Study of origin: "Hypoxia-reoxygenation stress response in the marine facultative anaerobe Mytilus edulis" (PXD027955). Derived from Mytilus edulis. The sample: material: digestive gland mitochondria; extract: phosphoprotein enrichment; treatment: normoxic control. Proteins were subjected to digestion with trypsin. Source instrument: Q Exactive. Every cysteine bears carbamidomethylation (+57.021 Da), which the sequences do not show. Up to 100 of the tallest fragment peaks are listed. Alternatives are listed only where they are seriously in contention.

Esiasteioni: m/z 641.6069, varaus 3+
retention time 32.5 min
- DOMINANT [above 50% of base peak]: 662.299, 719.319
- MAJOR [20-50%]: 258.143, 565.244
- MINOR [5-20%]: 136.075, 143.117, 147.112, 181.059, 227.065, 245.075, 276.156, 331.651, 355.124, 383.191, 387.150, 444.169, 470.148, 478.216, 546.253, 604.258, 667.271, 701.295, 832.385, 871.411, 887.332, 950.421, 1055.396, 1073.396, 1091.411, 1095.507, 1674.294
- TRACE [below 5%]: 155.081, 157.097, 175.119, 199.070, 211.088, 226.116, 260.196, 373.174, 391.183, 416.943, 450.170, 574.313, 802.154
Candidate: EDQDKSSDEGLGPSSDEK - 99%
Chemical formula: C75H119N21O38 | Calculated mass: 1921.8025 Da | Precursor error: -1.9 ppm | Matched intensity: 73% | Bonds covered: 9 of 17 | Taxon: Mytilus edulis | Order not fixed by the main ion series: E1-D2, Q3-G10
Fragment matches:
y1 +K	147.11
y2 +E	276.16
y3 +D	391.18
y4 +S	478.22
y5 +S	565.24
y6 +P	662.30
y6²⁺	331.65
y7 +G	719.32
b2 +ED	245.08
b10	1091.41
y2-H2O	258.14
y3-H2O	373.17
y9-H2O	871.41
b2-H2O	227.07
b3-H2O	355.12
b4-H2O	470.15
b7-NH3²⁺	387.15
b8-H2O	887.33
b8-H2O²⁺	444.17
b10-H2O	1073.40
internal GP	155.08